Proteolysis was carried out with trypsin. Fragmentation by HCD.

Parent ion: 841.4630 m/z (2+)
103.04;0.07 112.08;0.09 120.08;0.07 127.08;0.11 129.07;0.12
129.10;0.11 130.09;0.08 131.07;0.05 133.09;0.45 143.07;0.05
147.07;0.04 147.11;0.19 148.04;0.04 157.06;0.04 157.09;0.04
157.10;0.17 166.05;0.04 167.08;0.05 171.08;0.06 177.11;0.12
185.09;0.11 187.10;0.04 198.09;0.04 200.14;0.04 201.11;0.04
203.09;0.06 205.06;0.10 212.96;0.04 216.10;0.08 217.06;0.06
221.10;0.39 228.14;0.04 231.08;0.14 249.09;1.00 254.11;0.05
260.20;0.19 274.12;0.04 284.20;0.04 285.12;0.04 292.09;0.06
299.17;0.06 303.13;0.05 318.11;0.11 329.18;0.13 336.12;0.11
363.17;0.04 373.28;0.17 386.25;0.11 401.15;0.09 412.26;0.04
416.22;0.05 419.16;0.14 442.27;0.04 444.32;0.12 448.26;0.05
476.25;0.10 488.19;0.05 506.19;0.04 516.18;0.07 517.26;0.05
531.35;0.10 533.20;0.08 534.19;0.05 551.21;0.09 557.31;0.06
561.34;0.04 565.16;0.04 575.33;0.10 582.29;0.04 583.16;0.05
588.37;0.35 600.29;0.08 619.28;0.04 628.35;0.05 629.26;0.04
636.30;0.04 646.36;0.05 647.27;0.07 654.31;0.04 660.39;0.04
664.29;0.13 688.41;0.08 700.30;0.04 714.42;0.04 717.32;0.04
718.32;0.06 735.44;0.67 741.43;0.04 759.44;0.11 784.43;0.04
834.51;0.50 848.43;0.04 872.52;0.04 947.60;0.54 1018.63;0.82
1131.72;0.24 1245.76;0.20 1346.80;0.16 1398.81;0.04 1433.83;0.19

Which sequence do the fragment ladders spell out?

The precursor at m/z 841.4630 with charge 2+ has a neutral mass of 1680.911 Da.

y series | from C-terminus | start H2O + H+ (19.018):
y1 147.11: +128.09 = K
y2 260.20: +113.09 = L/I
y3 373.28: +113.08 = L/I
y4 444.32: +71.04 = A
y5 531.35: +87.03 = S
y6 588.37: +57.02 = G
y7 735.44: +147.07 = F
y8 834.51: +99.07 = V
y9 947.60: +113.09 = L/I
y10 1018.63: +71.03 = A
y11 1131.72: +113.09 = L/I
y12 1245.76: +114.04 = N
y13 1346.80: +101.04 = T
y14 1433.83: +87.03 = S
Step from the last y ion to MH+: 248.09 = maybe M(+15.99) + T; order not shown

For the b series, read from the N-terminus and start from a proton (1.007):
b2 249.09: +248.08 = maybe M(+15.99) + T; order not shown
b3 336.12: +87.03 = S
b5 551.21: +215.09 = maybe N + T, or Q + S; order not shown
b6 664.29: +113.08 = L/I
b8 848.43: +184.14 = maybe A + L/I; order not shown

That gives <248.08>STNLALVFGSALLK; these steps do not settle the rest. Leu and Ile weigh the same, so both are written L.

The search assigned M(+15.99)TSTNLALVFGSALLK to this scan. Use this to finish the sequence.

248.08: M(+15.99)T, 248.083 by calculation
Its calculated mass is 1680.912 Da, and the precursor gives 1680.911.

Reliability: firm, 99%
Peak annotations: y1 at 147.11 | y2 at 260.20 | y3 at 373.28 | y4 at 444.32 | y5 at 531.35 | y6 at 588.37 | y7 at 735.44 | y8 at 834.51 | y9 at 947.60 | y10 at 1018.63 | y11 at 1131.72 | y12 at 1245.76 | y13 at 1346.80 | y14 at 1433.83 | b2 at 249.09 | b3 at 336.12 | b5 at 551.21 | b6 at 664.29 | b8 at 848.43 | y1-H2O at 129.10 | y1-NH3 at 130.09 | b2-CH4SO at 185.09 | b2-H2O at 231.08 | b3-H2O at 318.11 | b4-H2O at 419.16 | b5-H2O at 533.20 | b6-NH3 at 647.27 | b7-H2O at 717.32 | a2 at 221.10 | a6 at 636.30 | TN-H2O internal at 198.09 | NL-CO internal at 200.14 | TN internal at 216.10 | NL internal at 228.14 | ALV internal at 284.20 | STN-H2O internal at 285.12 | NLA internal at 299.17 | STN internal at 303.13 | TNL internal at 329.18 | FGSA internal at 363.17 | NLAL internal at 412.26 | STNL internal at 416.22 | Imm-F at 120.08